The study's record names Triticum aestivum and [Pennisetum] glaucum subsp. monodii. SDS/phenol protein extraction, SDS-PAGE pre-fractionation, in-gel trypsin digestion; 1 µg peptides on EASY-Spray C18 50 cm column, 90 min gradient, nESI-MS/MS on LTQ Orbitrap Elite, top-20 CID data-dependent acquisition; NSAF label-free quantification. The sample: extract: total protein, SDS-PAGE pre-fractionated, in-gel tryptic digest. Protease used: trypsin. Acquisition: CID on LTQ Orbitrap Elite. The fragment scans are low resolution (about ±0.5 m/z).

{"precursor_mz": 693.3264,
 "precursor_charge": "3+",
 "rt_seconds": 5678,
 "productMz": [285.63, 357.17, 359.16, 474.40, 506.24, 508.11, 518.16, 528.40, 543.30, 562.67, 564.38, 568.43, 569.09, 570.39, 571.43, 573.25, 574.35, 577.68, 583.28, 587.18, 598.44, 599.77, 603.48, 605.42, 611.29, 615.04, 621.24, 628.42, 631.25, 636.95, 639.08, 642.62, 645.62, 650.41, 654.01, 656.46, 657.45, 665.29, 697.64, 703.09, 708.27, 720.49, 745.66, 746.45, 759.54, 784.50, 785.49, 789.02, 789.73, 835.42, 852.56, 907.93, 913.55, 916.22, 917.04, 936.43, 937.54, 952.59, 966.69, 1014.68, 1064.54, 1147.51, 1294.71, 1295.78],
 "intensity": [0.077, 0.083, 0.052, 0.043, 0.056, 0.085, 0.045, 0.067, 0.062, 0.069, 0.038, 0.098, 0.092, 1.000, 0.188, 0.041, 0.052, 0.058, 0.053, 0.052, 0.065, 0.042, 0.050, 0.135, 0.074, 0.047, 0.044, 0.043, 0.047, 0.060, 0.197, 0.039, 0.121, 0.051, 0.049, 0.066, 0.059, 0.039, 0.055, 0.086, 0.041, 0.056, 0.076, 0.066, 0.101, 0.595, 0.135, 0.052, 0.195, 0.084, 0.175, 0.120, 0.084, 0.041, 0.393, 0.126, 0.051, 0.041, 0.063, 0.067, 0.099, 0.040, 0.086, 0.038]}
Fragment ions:
  357.17 b3
  508.11 y9++
  570.39 y5
  571.43 y5 isotope
  574.35 b10-H2O++
  583.28 b10++
  639.08 b11-H2O++
  645.62 y12++
  703.09 y13++
  759.54 y14-H2O++
  784.50 y7
  785.49 y7 isotope
  852.56 y15-H2O++
  907.93 b16-H2O++
  913.55 y8
  917.04 b16++
  936.43 b7
  937.54 b7 isotope
  952.59 b17++
  1014.68 y9
  1064.54 b9
  1147.51 b10-H2O
  1294.71 b11
  1295.78 b11 isotope
Proposed peptide: VEQWMDFGATEVDPNIAR
Est. probability: 0.99
Chemical formula: C91H136N24O30S; Calculated mass: 2076.9575 Da; Precursor error: -0.1 ppm; Explained intensity: 62%; Cleavages seen: 10 of 17; Neutral mass: 2076.957 Da; Residues the ladder does not order: V1-Q3, W4-M5, G8-A9, V12-D13, P14-I16